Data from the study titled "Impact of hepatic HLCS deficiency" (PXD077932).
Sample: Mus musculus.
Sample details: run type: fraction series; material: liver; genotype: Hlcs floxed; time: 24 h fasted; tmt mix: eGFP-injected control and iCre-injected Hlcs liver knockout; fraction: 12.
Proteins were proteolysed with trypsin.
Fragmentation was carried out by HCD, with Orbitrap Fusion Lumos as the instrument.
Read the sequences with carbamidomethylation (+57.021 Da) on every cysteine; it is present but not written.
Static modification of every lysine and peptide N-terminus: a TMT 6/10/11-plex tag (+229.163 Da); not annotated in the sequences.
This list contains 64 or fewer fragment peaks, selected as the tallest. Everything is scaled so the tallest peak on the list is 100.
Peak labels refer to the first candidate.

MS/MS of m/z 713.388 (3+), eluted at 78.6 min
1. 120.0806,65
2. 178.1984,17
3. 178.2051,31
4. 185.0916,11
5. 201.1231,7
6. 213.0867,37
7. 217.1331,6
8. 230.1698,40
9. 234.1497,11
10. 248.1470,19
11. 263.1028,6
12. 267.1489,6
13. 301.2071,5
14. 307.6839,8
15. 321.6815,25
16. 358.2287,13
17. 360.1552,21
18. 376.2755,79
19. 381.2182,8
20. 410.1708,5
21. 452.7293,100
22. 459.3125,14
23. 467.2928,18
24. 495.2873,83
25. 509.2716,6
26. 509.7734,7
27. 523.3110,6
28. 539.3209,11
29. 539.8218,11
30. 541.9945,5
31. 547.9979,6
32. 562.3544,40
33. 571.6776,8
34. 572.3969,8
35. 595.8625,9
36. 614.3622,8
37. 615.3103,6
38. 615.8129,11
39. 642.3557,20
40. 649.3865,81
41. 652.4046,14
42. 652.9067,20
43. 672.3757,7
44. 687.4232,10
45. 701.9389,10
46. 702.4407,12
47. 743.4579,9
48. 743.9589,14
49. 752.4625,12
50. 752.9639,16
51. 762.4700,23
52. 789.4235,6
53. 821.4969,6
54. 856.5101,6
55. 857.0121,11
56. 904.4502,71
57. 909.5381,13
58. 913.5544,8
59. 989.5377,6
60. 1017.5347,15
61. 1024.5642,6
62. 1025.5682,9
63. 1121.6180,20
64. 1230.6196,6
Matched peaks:
m/z 120.0806: Imm-F
m/z 185.0916: internal-PD-28
m/z 201.1231: internal-LS
m/z 213.0867: internal-PD
m/z 230.1698: tag ion
m/z 248.1470: b3^2
m/z 263.1028: internal-FD
m/z 301.2071: b1
m/z 321.6815: b4^2
m/z 358.2287: b2
m/z 360.1552: internal-PDF
m/z 376.2755: y1
m/z 410.1708: internal-FFD
m/z 452.7293: b6^2
m/z 467.2928: a3
m/z 495.2873: b3
m/z 509.2716: b7^2
m/z 509.7734: b7^2 isotope
m/z 562.3544: y2
m/z 614.3622: a4
m/z 615.3103: b9^2
m/z 642.3557: b4
m/z 649.3865: y3
m/z 762.4700: y4
m/z 789.4235: b5
m/z 904.4502: b6
m/z 909.5381: y5
m/z 989.5377: a7
m/z 1017.5347: b7
m/z 1024.5642: y6
m/z 1121.6180: y7
Sequence: AGHFFDLPDFLSWK
Assignment confidence: 99%
Formula: C99[13C]8H150N20[15N]2O24
Calculated monoisotopic mass: 2137.1402 Da
Intensity explained: 72%
Bonds covered: 13 of 13
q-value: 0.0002
Protein's organism: Mus musculus
Observed mass: 2137.142 Da
Stretches of unproven order: none